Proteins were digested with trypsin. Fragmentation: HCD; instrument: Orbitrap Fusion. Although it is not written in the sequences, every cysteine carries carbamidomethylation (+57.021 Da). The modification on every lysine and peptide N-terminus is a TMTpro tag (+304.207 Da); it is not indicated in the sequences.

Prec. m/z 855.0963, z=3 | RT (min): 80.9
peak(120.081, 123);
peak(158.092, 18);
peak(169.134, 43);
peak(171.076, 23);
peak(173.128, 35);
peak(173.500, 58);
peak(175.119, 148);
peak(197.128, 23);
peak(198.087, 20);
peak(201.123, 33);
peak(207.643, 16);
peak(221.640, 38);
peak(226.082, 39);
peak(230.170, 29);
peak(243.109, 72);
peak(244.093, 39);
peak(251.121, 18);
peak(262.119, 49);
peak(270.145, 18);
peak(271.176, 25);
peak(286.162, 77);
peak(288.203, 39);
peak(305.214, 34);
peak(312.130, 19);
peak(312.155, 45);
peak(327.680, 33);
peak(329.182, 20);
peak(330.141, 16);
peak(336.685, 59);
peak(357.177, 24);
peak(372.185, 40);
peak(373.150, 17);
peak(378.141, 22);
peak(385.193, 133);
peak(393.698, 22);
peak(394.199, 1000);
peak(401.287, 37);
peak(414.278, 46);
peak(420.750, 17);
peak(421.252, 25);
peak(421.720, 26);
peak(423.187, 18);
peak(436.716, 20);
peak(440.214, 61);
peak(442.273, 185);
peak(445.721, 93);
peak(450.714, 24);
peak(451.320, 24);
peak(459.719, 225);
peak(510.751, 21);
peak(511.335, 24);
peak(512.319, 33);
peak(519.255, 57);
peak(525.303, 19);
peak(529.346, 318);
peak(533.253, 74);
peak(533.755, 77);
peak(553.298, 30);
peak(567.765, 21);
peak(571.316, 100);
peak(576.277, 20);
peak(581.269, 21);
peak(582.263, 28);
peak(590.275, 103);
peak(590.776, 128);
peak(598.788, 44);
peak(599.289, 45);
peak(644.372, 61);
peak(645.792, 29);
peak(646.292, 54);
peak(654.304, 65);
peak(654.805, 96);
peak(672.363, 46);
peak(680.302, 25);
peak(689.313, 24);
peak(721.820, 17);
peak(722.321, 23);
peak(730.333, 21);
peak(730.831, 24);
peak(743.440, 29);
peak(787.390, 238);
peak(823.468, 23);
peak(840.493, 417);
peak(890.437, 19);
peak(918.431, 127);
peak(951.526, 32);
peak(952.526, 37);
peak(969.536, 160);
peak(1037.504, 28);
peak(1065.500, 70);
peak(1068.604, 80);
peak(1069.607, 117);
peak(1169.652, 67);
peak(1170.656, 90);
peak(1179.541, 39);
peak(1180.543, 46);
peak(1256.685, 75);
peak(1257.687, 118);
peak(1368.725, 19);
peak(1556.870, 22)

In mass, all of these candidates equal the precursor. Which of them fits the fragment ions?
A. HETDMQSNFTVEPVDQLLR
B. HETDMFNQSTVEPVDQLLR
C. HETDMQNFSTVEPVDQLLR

B, namely HETDMFNQSTVEPVDQLLR.

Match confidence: firm
Matched peaks:
ion	m/z
imm. F	120.081
y1-NH3	158.092
int. PV-CO	169.134
int. TV-CO	173.128
y1	175.119
int. PV	197.128
int. TV	201.123
b1(2+)	221.640
int. NQ	243.109
int. DQ	244.093
int. FN	262.119
y2-NH3	271.176
b2(2+)	286.162
y2	288.203
whole tag	305.214
int. NQS-H2O	312.130
int. PVD	312.155
b3-H2O(2+)	327.680
int. NQS	330.141
b3(2+)	336.685
int. DQL	357.177
b4-H2O(2+)	385.193
b4(2+)	394.199
y3	401.287
a1	414.278
y7(2+)	420.750
int. PVDQ	440.214
b1	442.273
b5-H2O(2+)	450.714
b5(2+)	459.719
y4-H2O	511.335
y4-NH3	512.319
y4	529.346
b6(2+)	533.253
b6(2+) M+1	533.755
int. PVDQL	553.298
b2	571.316
b7-H2O(2+)	581.269
b7(2+)	590.275
b7(2+) M+1	590.776
y5	644.372
b8-NH3(2+)	645.792
b8(2+)	654.304
b8(2+) M+1	654.805
b3	672.363
b9-NH3(2+)	689.313
y6	743.440
b4	787.390
y7-NH3	823.468
y7	840.493
a5	890.437
b5	918.431
y8-H2O	951.526
y8-H2O M+1	952.526
y8	969.536
a6	1037.504
b6	1065.500
y9	1068.604
y10	1169.652
y10 M+1	1170.656
b7	1179.541
b7 M+1	1180.543
y11	1256.685